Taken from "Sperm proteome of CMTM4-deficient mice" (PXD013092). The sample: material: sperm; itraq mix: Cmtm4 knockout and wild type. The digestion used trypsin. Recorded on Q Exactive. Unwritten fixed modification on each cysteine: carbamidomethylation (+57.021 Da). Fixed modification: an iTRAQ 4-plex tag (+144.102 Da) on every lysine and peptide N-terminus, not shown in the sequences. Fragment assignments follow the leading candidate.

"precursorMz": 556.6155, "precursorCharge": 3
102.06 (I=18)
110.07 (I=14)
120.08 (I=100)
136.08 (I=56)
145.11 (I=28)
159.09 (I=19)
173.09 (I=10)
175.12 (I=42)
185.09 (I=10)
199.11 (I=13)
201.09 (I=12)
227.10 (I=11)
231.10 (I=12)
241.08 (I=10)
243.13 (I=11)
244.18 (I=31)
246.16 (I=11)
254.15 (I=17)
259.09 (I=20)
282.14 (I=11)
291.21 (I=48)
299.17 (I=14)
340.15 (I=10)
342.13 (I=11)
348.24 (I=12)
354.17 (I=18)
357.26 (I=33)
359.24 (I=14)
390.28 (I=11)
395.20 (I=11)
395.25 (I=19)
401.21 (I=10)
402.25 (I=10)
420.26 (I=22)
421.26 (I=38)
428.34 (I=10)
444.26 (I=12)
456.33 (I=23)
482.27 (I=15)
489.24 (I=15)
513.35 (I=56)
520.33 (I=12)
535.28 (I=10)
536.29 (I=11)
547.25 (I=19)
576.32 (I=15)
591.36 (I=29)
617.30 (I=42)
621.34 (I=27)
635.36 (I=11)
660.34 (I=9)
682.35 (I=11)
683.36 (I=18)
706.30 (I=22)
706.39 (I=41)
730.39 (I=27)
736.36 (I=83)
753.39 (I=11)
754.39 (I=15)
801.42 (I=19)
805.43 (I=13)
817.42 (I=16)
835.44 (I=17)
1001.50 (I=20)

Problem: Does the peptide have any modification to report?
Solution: No, there is none to report.

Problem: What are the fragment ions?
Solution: 120.08 (immonium F), 736.36 (b5), 175.12 (y1), 706.39 (y6), 421.26 (y3), 591.36 (y5), 145.11 (whole tag), 621.34 (b4), 102.06 (immonium E), 835.44 (y7), 817.42 (y7-18), 359.24 (b2), 520.33 (y4), 342.13 (internal-DPE), 246.16 (b1)

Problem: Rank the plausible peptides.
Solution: TLFDDPEDAVFVR (prob. 99%)

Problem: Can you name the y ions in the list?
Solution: y1, y3, y4, y5, y6 and y7.

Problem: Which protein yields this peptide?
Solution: Leucine rich repeat containing 72 (Lrrc72, A0A1Y7VMI0), residues 235 to 247.

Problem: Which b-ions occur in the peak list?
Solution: b1, b2, b4 and b5.